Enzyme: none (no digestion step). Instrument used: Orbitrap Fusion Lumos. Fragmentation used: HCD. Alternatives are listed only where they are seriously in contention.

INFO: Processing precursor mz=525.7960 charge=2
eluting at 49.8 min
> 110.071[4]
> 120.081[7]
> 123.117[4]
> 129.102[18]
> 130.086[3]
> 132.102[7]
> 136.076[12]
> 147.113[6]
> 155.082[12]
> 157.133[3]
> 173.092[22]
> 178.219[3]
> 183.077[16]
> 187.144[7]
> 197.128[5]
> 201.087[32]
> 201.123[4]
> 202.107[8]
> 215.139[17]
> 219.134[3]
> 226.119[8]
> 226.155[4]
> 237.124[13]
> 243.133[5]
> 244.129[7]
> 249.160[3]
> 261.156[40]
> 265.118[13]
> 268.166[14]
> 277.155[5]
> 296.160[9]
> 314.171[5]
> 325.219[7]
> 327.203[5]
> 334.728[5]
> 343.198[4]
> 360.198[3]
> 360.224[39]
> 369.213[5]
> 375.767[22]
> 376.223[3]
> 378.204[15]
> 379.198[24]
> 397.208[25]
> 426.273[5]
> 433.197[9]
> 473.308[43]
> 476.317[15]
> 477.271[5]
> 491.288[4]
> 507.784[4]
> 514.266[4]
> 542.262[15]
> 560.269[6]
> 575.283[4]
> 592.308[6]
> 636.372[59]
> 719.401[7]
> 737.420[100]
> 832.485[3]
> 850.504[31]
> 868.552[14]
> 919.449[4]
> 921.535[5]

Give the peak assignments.
147.113  y1
261.156  y2
360.224  y3
473.308  y4
636.372  y5
737.420  y6
369.213  y6(2+)
850.504  y7
921.535  y8
201.087  b2
314.171  b3
129.102  y1-H2O
130.086  y1-NH3
244.129  y2-NH3
343.198  y3-NH3
832.485  y7-H2O
183.077  b2-H2O
296.160  b3-H2O
397.208  b4-H2O
560.269  b5-H2O
173.092  a2
187.144  internal-IT-CO
197.128  internal-IT-H2O
215.139  internal-IT
237.124  internal-TY-CO
249.160  internal-YI-CO
265.118  internal-TY
277.155  internal-YI
327.203  internal-IVN
376.223  internal-YIV
378.204  internal-ITY
477.271  internal-TYIV
491.288  internal-ITYI
136.076  immonium Y

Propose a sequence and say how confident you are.
EAITYIVNK [almost certain, 99%]

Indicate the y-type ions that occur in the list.
y1, y2, y3, y4, y5, y6, y7 and y8.

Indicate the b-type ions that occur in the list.
b2 and b3.

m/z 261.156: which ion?
Peak m/z 261.156 -> y2: the last 2 residues (NK), charge 1+.